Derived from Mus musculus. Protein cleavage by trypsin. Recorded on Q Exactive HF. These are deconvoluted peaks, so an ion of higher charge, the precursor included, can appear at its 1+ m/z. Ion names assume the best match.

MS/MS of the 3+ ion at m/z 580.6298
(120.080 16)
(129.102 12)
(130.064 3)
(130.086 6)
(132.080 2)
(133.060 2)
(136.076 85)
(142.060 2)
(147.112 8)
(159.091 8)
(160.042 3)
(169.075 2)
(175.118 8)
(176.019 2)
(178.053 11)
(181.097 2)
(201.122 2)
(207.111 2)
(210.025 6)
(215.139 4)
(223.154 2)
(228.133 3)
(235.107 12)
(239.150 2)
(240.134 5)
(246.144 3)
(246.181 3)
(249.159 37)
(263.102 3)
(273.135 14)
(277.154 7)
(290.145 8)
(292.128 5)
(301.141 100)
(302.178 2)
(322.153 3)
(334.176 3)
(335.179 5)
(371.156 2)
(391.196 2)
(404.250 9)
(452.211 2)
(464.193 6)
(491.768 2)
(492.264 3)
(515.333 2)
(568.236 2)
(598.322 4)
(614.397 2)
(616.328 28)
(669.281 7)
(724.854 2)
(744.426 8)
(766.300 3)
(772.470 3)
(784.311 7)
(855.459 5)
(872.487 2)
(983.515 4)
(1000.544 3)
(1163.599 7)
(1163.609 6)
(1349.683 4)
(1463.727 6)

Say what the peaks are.
y1-H2O	129.102
y1-NH3	130.086
Y immonium	136.076
y1	147.112
W immonium	159.091
int TV	201.122
int LN	228.133
y2	246.181
a2	249.159
b2	277.154
int YQ	292.128
int PDGT	371.156
b3	391.196
y4	404.250
int NWY	464.193
y9-H2O++	491.768
y9-NH3++	492.264
y6-H2O	598.322
y6	616.328
y7	744.426
y8-NH3	855.459
y8	872.487
y9-NH3	983.515
y9	1000.544
y10	1163.609
y11	1349.683
y12	1463.727

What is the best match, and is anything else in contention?
YLNWYQQKPDGTVK
ID confidence: very high, 99%
Other candidates: -